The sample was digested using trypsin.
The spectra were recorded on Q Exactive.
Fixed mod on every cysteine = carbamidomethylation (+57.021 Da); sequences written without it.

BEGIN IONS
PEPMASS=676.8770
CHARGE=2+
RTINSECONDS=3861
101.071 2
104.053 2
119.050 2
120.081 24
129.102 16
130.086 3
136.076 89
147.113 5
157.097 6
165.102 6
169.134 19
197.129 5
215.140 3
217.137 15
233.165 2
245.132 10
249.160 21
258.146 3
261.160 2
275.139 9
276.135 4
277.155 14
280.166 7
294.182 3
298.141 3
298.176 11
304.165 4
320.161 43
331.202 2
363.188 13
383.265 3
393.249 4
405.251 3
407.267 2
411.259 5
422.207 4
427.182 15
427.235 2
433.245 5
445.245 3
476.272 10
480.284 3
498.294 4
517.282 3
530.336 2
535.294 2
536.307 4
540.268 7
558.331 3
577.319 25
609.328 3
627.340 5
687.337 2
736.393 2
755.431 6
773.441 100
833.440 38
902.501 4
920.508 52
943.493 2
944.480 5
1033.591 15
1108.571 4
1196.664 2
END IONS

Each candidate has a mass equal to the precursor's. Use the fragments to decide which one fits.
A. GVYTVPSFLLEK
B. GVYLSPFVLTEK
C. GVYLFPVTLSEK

Answer C: GVYLFPVTLSEK.

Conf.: 99%
Annotation:
y7 773.441
imm Y 136.076
y8 920.508
b3 320.161
y5 577.319
imm F 120.081
int(YL-CO) 249.160
int(PV-CO) 169.134
a2 129.102
y9 1033.591
int(YL) 277.155
y3 363.188
int(PVT) 298.176
y4 476.272
int(PVT-H2O) 280.166
b2 157.097
y7-H2O 755.431
int(PVTL) 411.259
int(PVTLSE) 627.340
y1 147.113
b4 433.245
int(PV) 197.129
y8-H2O 902.501
int(PVTLS) 498.294
int(FPVT) 445.245
y2-H2O 258.146
int(TL) 215.140
y1-NH3 130.086
a4 405.251
int(LF) 261.160
y10 1196.664
int(LF-CO) 233.165
Probably co-isolated: LMFQPAEEIFK (2+, m/z 676.85): b2 245.132, y2 294.182, y3 407.267, y4 536.307, y6 736.393, y7 833.440, y9 1108.571